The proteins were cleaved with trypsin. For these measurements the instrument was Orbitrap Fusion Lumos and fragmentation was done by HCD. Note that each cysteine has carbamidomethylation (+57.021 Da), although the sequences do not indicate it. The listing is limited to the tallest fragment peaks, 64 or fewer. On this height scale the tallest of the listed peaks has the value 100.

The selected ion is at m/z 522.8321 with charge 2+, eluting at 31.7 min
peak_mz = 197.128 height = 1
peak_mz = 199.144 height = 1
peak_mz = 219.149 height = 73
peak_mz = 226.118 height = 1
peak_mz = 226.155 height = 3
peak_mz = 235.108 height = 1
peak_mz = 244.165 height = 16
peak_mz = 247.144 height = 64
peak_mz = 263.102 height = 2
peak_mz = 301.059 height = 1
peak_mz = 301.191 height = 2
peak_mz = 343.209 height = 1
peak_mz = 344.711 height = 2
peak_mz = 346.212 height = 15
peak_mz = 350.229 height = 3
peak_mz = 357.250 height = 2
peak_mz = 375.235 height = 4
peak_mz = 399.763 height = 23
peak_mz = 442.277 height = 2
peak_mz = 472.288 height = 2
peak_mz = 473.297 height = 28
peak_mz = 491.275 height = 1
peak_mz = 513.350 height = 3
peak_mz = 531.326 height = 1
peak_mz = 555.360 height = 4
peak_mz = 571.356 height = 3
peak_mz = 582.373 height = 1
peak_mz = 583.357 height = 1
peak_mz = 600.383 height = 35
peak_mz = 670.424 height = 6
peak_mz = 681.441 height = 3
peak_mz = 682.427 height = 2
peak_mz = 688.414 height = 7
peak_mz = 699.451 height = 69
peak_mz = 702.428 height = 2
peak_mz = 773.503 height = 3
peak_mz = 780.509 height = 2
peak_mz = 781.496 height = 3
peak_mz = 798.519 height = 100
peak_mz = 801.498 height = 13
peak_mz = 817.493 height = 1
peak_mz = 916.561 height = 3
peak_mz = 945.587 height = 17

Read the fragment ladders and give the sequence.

Precursor record: m/z 522.8321 | charge 2+ | neutral mass 1043.650 Da.

y ions: C-terminus first, starting mass water plus a proton (19.018):
y2 244.165: +225.147 = a gap (could be K + P, in either order)
y3 357.250: +113.085 = L/I
y4 513.350: +156.100 = R
y5 600.383: +87.033 = S
y6 699.451: +99.068 = V
y7 798.519: +99.068 = V
y8 945.587: +147.068 = F
What is left from the last y ion to MH+: 99.07 = V

b series, read from the N-terminus, beginning at a proton (1.007):
b2 247.144: +246.137 = a gap (could be F + V, in either order)
b3 346.212: +99.068 = V
b(n) 688.414: +342.202 = residues not identified by this step
b(n) 801.498: +113.084 = L/I
Taking water and the last b ion from MH+ leaves 225.15 = a gap (could be K + P, in either order)

Sequence with mass gaps: VFVVSRL[gap 225.147]. Read L as L or I.

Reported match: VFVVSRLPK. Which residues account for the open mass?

225.147: PK, 225.148 by calculation
Whole peptide: calculated 1043.649 Da, measured 1043.650.

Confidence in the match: 0.99
Fragment matches:
244.165  y2
357.250  y3
513.350  y4
600.383  y5
699.451  y6
350.229  y6++
798.519  y7
399.763  y7++
945.587  y8
473.297  y8++
247.144  b2
346.212  b3
688.414  b6
344.711  b6++
801.498  b7
226.155  y2-H2O
582.373  y5-H2O
583.357  y5-NH3
681.441  y6-H2O
682.427  y6-NH3
780.509  y7-H2O
781.496  y7-NH3
219.149  a2
773.503  a7
199.144  int(VV)
343.209  int(VSR)
442.277  int(VVSR)